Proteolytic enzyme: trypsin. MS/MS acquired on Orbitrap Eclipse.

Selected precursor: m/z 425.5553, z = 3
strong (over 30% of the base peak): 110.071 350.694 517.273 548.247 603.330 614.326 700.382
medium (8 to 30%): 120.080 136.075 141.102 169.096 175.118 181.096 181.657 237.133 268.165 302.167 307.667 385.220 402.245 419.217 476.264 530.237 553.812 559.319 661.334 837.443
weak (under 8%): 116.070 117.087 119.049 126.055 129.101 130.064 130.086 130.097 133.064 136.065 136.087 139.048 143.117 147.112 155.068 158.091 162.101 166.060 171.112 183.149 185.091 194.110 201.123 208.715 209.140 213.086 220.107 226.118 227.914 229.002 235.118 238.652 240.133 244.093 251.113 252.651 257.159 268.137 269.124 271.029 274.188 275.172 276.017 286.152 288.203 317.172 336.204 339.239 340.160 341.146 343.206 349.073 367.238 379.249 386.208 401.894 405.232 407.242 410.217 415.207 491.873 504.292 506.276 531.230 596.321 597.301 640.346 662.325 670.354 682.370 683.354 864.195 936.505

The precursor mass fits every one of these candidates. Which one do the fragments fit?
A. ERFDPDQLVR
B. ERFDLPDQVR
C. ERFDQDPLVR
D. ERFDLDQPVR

ERFDLPDQVR, option B. The b and y ions that match come to 4 for A, 9 for B, 4 for C and 7 for D.

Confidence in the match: 99%
Assignments:
175.12  y1
274.19  y2
402.25  y3
517.27  y4
614.33  y5
307.67  y5²⁺
286.15  b2
548.25  b4
661.33  b5
158.09  y1-NH3
257.16  y2-NH3
385.22  y3-NH3
596.32  y5-H2O
597.30  y5-NH3
268.14  b2-H2O
269.12  b2-NH3
415.21  b3-H2O
530.24  b4-H2O
341.15  internal PDQ
120.08  immonium F
Probably mixed in: APAVVHPPSMLR (3+), giving b2 169.10, b3 240.13, y2 288.20, y4 506.28, y5 603.33, y6 700.38, y7 837.44, y8 936.51